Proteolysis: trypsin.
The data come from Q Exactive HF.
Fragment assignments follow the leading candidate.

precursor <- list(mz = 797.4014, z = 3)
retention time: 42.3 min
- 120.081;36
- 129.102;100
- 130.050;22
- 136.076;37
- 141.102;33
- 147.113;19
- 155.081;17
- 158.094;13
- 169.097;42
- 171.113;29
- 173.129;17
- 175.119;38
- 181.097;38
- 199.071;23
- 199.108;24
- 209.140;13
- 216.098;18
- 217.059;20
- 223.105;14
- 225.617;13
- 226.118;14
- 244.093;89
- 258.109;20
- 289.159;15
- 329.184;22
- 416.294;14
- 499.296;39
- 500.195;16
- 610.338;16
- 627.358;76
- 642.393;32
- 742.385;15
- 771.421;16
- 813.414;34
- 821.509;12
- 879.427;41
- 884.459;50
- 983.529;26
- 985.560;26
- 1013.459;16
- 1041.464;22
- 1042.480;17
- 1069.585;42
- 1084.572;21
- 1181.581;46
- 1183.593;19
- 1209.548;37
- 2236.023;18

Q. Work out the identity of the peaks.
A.
120.081,imm(F)
136.076,imm(Y)
158.094,y1-NH3
175.119,y1
258.109,internal AAD
289.159,y2
499.296,y4
610.338,y5-NH3
627.358,y5
742.385,y6
813.414,y7
884.459,y8
983.529,y9
1041.464,b9
1084.572,y10
1209.548,b11

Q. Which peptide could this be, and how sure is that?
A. {"FAGREYESTPAPTVAADQPINR": "probable"}

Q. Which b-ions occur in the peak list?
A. b9 and b11.

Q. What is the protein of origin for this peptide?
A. MICOS complex subunit mic19 (ALT_1144, A0AAN4PCY8, Aspergillus lentulus), residues 111 to 132 (other genes whose proteins hold it: 1).